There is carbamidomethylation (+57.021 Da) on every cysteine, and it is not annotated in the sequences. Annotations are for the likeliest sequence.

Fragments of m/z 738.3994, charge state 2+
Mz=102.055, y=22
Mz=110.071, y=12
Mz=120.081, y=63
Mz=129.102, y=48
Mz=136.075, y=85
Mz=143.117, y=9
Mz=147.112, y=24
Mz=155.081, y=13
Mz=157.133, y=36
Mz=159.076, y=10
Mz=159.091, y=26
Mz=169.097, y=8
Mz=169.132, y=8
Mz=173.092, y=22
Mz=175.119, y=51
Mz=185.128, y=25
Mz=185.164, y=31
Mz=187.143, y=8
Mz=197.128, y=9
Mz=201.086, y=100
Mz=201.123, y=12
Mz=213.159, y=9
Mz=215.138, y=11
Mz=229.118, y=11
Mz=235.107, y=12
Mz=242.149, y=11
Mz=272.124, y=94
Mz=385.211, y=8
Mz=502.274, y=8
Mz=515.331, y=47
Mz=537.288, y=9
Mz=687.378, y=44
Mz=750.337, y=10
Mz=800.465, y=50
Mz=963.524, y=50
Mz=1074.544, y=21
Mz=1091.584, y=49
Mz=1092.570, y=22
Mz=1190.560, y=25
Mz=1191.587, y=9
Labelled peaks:
- y1 +R, 175.119
- y4 +LVQ, 515.331
- y6 +GD, 687.378
- y7 +I, 800.465
- y8 +Y, 963.524
- y9 +Q, 1091.584
- b2 +AE, 201.086
- b3 +A, 272.124
- b4 +I, 385.211
- b10, 1074.544
- y9-H2O²⁺, 537.288
- a2, 173.092
- int AI-CO, 157.133
- int AI, 185.128
- int LV-CO, 185.164
- int DL-CO, 201.123
- int LV, 213.159
- int DL, 229.118
- int IQ, 242.149
- Imm-E, 102.055
- Imm-Y, 136.075
Potential peptides:
- AEAIQYIGDLVQR (99%)
Modifications: none; Theoretical neutral mass: 1474.7780 Da; Error: +4.2 ppm; Explained intensity: 70%; Cleavages seen: 9 of 12; Order not shown by the fragments: A1-E2, G8-D9, V11-Q12

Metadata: The protease used was trypsin. Spectrometer: Q Exactive.